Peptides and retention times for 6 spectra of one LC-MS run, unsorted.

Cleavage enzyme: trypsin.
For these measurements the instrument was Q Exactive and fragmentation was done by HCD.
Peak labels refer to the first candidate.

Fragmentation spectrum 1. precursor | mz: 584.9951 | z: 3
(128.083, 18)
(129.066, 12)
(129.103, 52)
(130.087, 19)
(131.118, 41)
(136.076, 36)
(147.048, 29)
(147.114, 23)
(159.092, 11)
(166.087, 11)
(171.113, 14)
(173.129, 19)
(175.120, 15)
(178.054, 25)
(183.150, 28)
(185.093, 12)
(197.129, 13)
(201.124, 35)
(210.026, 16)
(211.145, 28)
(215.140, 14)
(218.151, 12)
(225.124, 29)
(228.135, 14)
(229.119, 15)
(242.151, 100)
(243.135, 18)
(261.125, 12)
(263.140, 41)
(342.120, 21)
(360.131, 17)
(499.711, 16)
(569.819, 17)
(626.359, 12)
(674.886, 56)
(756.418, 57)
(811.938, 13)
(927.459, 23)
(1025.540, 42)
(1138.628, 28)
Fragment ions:
147.11 → y1 +K
218.15 → y2 +A
1025.54 → y9
1138.63 → y10 +L
569.82 → y10(2+)
626.36 → y11(2+) +L
674.89 → y12(2+) +P
756.42 → y13(2+) +Y
242.15 → b2 +LQ
129.10 → y1-H2O
130.09 → y1-NH3
201.12 → y2-NH3
811.94 → y14-NH3(2+)
225.12 → b2-NH3
183.15 → internal PL-CO
211.15 → internal PL
228.14 → internal LN
229.12 → internal DL
261.13 → internal YP
136.08 → Imm-Y
Potential peptides:
  LQYPLLSDLNHQIAK, probability 99%
RT (min): 74.0

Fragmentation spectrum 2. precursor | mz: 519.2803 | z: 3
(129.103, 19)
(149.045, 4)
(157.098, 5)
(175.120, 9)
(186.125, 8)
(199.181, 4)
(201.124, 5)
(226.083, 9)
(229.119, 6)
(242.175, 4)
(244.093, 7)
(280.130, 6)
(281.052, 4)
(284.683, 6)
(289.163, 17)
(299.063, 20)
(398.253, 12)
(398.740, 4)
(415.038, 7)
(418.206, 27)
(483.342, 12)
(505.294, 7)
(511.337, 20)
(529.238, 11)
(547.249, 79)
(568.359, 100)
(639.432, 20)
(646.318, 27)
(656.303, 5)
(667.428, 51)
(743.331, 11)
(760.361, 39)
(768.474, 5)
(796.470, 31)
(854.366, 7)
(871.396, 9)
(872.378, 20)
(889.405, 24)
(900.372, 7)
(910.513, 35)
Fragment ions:
175.12 → y1 +R
289.16 → y2 +N
418.21 → y3 +E
547.25 → y4 +E
646.32 → y5 +V
760.36 → y6 +N
889.41 → y7 +E
398.25 → b4
511.34 → b5 +I
568.36 → b6 +G
284.68 → b6(2+)
667.43 → b7 +V
796.47 → b8 +E
398.74 → b8(2+)
910.51 → b9 +N
505.29 → b10(2+) +V
529.24 → y4-H2O
743.33 → y6-NH3
871.40 → y7-H2O
872.38 → y7-NH3
483.34 → a5
639.43 → a7
768.47 → a8
129.10 → internal GV-CO
157.10 → internal GV
201.12 → internal VE-CO
226.08 → internal EN-H2O
229.12 → internal VE
244.09 → internal EN
Potential peptides:
  RLAGIGVENVEENR, probability 99%
RT (min): 52.0

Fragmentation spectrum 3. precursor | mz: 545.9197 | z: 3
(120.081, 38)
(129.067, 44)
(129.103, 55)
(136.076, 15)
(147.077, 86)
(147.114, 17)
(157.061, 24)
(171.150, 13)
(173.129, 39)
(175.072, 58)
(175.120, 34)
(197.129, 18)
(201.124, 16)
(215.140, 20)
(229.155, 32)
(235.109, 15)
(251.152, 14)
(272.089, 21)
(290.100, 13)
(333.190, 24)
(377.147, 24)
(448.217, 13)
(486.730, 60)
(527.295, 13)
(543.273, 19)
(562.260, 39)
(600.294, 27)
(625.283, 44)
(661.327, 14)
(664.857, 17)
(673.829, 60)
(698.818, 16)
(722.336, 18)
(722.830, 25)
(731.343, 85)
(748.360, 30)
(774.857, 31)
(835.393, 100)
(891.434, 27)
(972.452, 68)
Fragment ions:
175.12 → y1 +R
333.19 → y3 +AS
448.22 → y4 +D
562.26 → y5 +N
661.33 → y6 +V
748.36 → y7 +S
835.39 → y8 +S
972.45 → y9 +H
486.73 → y9(2+)
543.27 → y10(2+) +I
600.29 → y11(2+) +N
673.83 → y12(2+) +F
731.34 → y13(2+) +D
774.86 → y14(2+) +S
175.07 → b2 +SS
290.10 → b3 +D
722.34 → y13-H2O(2+)
722.83 → y13-NH3(2+)
157.06 → b2-H2O
272.09 → b3-H2O
147.08 → a2
251.15 → internal IH
377.15 → internal DFN
120.08 → Imm-F
Potential peptides:
  SSDFNIHSSVNDASR, probability 99%
RT (min): 46.8

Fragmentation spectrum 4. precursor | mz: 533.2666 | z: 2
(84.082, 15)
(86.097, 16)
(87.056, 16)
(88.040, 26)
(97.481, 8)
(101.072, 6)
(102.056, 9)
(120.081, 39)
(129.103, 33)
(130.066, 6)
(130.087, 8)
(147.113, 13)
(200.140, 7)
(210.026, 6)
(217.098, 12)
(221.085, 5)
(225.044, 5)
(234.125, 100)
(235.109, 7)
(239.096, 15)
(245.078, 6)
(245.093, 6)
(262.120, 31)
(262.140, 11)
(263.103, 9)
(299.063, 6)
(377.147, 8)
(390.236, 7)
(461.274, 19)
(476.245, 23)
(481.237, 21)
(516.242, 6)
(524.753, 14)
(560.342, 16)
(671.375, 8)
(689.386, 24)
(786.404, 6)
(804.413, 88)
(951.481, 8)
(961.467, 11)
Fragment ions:
147.11 → y1 +K
262.14 → y2 +D
390.24 → y3 +K
461.27 → y4 +A
560.34 → y5 +V
689.39 → y6 +E
804.41 → y7 +D
951.48 → y8 +F
476.25 → y8(2+)
262.12 → b2 +NF
377.15 → b3 +D
129.10 → y1-H2O
130.09 → y1-NH3
671.38 → y6-H2O
786.40 → y7-H2O
245.09 → b2-NH3
87.06 → a1
234.13 → a2
524.75 → precursor-NH3(2+)
200.14 → internal AK
235.11 → internal FD-CO
245.08 → internal DE
263.10 → internal FD
84.08 → Imm-K-NH3
88.04 → Imm-D
102.06 → Imm-E
120.08 → Imm-F
Potential peptides:
  NFDEVAKDK, probability 99%
RT (min): 36.8

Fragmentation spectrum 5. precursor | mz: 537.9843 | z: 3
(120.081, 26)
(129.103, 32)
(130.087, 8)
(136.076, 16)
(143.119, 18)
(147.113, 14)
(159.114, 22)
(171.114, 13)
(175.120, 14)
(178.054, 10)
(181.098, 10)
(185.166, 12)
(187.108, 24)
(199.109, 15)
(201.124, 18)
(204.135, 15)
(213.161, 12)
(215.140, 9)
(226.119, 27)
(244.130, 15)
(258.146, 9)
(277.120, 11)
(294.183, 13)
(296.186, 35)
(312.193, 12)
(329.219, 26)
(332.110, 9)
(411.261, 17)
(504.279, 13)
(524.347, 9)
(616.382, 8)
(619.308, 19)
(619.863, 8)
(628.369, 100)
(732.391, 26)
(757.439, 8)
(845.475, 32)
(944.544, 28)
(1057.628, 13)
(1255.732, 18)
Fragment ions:
147.11 → y1 +K
204.14 → y2 +G
504.28 → y5 +GKD
619.31 → y6 +D
732.39 → y7 +L
845.48 → y8 +L
944.54 → y9 +V
1057.63 → y10 +L
1255.73 → y12 +PT
628.37 → y12(2+)
187.11 → b2 +VS
244.13 → b3 +G
129.10 → y1-H2O
130.09 → y1-NH3
226.12 → b3-H2O
159.11 → a2
143.12 → internal GI-CO
171.11 → internal GI
181.10 → internal PT-H2O
185.17 → internal LV-CO
199.11 → internal PT
213.16 → internal LV
215.14 → internal TL
258.15 → internal SGI
294.18 → internal IPT-H2O
312.19 → internal IPT
411.26 → internal PTLV
524.35 → internal PTLVL
Potential peptides:
  VSGIPTLVLLDGKDGK, probability 99%
RT (min): 74.0

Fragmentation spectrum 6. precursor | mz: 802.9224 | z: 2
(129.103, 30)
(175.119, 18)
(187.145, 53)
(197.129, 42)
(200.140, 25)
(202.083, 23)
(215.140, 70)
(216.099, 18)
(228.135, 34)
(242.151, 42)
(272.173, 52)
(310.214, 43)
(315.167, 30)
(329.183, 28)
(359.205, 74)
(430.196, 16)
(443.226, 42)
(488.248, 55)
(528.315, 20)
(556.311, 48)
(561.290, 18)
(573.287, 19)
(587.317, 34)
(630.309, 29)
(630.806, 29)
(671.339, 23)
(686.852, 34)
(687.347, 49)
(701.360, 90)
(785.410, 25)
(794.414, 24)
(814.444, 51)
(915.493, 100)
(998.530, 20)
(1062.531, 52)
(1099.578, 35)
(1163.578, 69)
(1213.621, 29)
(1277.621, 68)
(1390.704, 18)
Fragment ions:
175.12 → y1 +R
272.17 → y2 +P
359.21 → y3 +S
488.25 → y4 +E
587.32 → y5 +V
701.36 → y6 +N
814.44 → y7 +L
915.49 → y8 +T
1062.53 → y9 +M(+15.99)
1163.58 → y10 +T
1277.62 → y11 +N
1390.70 → y12 +L
215.14 → b2 +IT
998.53 → y9-CH4SO
573.29 → y10-H2O(2+)
1213.62 → y11-CH4SO
630.31 → y11-H2O(2+)
630.81 → y11-NH3(2+)
686.85 → y12-H2O(2+)
687.35 → y12-NH3(2+)
197.13 → b2-H2O
310.21 → b3-H2O
1099.58 → b10-H2O
187.15 → a2
794.41 → precursor-NH3(2+)
200.14 → internal LN-CO
216.10 → internal NT
228.14 → internal LN
329.18 → internal TLN
430.20 → internal NVES
Potential peptides:
  ITLNTM(+15.99)TLNVESPR, probability 99%
RT (min): 62.6